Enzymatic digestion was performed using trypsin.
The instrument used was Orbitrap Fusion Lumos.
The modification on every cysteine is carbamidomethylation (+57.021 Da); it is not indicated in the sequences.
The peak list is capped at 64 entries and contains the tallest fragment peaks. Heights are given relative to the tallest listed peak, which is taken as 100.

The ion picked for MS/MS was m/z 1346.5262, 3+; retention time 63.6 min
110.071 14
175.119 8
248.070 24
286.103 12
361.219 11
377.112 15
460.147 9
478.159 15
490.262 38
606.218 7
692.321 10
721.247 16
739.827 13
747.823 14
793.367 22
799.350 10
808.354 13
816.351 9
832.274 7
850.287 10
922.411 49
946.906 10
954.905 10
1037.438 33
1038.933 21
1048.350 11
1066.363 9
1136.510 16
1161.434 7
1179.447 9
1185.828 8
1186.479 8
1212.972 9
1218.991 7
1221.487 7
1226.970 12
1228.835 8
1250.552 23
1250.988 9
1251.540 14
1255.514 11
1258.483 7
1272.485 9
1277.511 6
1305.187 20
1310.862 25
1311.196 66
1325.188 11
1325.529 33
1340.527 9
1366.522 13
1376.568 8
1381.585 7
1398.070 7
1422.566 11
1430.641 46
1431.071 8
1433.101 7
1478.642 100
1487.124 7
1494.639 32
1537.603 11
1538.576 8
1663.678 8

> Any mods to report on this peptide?
Modified: yes (oxidation on M23).

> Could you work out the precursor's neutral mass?
By the relation M = (m/z − 1.00728) × 3, M is 4036.557 Da.

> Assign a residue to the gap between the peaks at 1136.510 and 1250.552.
A gap of 114.042 fits asparagine (N), residue mass 114.043.

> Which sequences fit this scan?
{"SCETQDESEIKDDETSCDNYHPM(+15.99)NVDETSDEVSR": "highly likely"}

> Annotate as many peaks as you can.
175.119 -> y1; 361.219 -> y3; 490.262 -> y4; 692.321 -> y6; 793.367 -> y7; 922.411 -> y8; 1037.438 -> y9; 1136.510 -> y10; 1250.552 -> y11; 1494.639 -> y13; 747.823 -> y13++; 816.351 -> y14++; 954.905 -> y16++; 1186.479 -> y20++; 1250.988 -> y21++; 248.070 -> b2; 377.112 -> b3; 478.159 -> b4; 606.218 -> b5; 721.247 -> b6; 850.287 -> b7; 1066.363 -> b9; 1179.447 -> b10; 1422.566 -> b12; 1537.603 -> b13; 1272.485 -> b21++; 1430.641 -> y13-CH4SO; 1218.991 -> y21-CH4SO++; 460.147 -> b4-H2O; 832.274 -> b7-H2O; 1048.350 -> b9-H2O; 1161.434 -> b10-H2O; 1325.188 -> p-CH4SO+++; 1340.527 -> p-H2O+++; 110.071 -> immonium H; 1325.529 -> p-CH4SO+++ 13C

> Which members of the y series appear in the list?
y1, y3, y4, y6, y7, y8, y9, y10, y11, y13, y14, y16, y20 and y21.

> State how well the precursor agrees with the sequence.
Error in ppm: -1.8 (calculated m/z 1346.5286).

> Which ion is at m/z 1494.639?
For m/z 1494.639, the assignment is y13: the last 13 residues (PMNVDETSDEVSR), charge 1+.

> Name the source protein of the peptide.
Structural maintenance of chromosomes protein (SMC4, A7A0Z0), residues 1153 to 1186.